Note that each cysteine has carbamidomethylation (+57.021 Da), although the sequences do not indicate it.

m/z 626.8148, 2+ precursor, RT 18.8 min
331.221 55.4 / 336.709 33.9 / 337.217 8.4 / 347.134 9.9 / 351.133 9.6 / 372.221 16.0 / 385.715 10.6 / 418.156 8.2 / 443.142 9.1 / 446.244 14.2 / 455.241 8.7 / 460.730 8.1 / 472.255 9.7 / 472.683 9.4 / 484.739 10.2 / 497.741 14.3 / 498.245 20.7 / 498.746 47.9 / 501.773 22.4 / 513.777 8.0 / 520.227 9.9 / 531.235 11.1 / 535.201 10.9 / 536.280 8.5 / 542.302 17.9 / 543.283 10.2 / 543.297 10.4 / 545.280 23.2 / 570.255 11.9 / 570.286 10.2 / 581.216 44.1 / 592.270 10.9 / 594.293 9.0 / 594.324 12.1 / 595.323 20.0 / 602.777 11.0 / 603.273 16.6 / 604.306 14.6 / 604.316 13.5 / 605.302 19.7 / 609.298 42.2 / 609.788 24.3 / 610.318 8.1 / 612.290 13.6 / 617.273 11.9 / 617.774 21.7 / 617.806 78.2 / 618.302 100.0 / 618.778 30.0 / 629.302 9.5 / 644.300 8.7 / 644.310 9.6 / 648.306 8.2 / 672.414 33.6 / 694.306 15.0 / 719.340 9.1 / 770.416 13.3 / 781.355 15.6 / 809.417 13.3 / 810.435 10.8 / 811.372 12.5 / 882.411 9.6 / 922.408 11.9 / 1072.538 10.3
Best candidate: YSNTDILDRR
Confidence in the match: confident
Modified residues: none
Elemental formula: C52H85N17O19
Calculated mass: 1251.6208 Da
Neutral mass: 1251.615 Da
Order taken from the database: N3-D5
Peaks accounted for:
331.221 55.4 [y2] / 336.709 33.9 [y5^2] / 337.217 8.4 [unassigned] / 347.134 9.9 [b3-18] / 351.133 9.6 [unassigned] / 372.221 16.0 [unassigned] / 385.715 10.6 [y6-17^2] / 418.156 8.2 [internal-SNTD] / 443.142 9.1 [unassigned] / 446.244 14.2 [y3] / 455.241 8.7 [unassigned] / 460.730 8.1 [unassigned] / 472.255 9.7 [unassigned] / 472.683 9.4 [unassigned] / 484.739 10.2 [unassigned] / 497.741 14.3 [unassigned] / 498.245 20.7 [unassigned] / 498.746 47.9 [unassigned] / 501.773 22.4 [y8^2] / 513.777 8.0 [unassigned] / 520.227 9.9 [unassigned] / 531.235 11.1 [b9-17^2] / 535.201 10.9 [unassigned] / 536.280 8.5 [y9-18^2] / 542.302 17.9 [y4-17] / 543.283 10.2 [unassigned] / 543.297 10.4 [unassigned] / 545.280 23.2 [y9^2] / 570.255 11.9 [unassigned] / 570.286 10.2 [unassigned] / 581.216 44.1 [b5] / 592.270 10.9 [unassigned] / 594.293 9.0 [unassigned] / 594.324 12.1 [unassigned] / 595.323 20.0 [unassigned] / 602.777 11.0 [unassigned] / 603.273 16.6 [unassigned] / 604.306 14.6 [unassigned] / 604.316 13.5 [unassigned] / 605.302 19.7 [unassigned] / 609.298 42.2 [unassigned] / 609.788 24.3 [unassigned] / 610.318 8.1 [unassigned] / 612.290 13.6 [unassigned] / 617.273 11.9 [unassigned] / 617.774 21.7 [unassigned] / 617.806 78.2 [parent-18^2] / 618.302 100.0 [parent-17^2] / 618.778 30.0 [unassigned] / 629.302 9.5 [unassigned] / 644.300 8.7 [unassigned] / 644.310 9.6 [unassigned] / 648.306 8.2 [unassigned] / 672.414 33.6 [y5] / 694.306 15.0 [b6] / 719.340 9.1 [unassigned] / 770.416 13.3 [y6-17] / 781.355 15.6 [unassigned] / 809.417 13.3 [unassigned] / 810.435 10.8 [unassigned] / 811.372 12.5 [unassigned] / 882.411 9.6 [unassigned] / 922.408 11.9 [b8] / 1072.538 10.3 [y9-17]

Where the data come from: The origin of the sample is Flavobacterium sp. F52. Conditions of this sample: strain: DSM2064 (UW101); material: whole cells; medium: minimal A medium with xyloglucan. The peptides result from digestion with trypsin. MS/MS acquired on Orbitrap Fusion.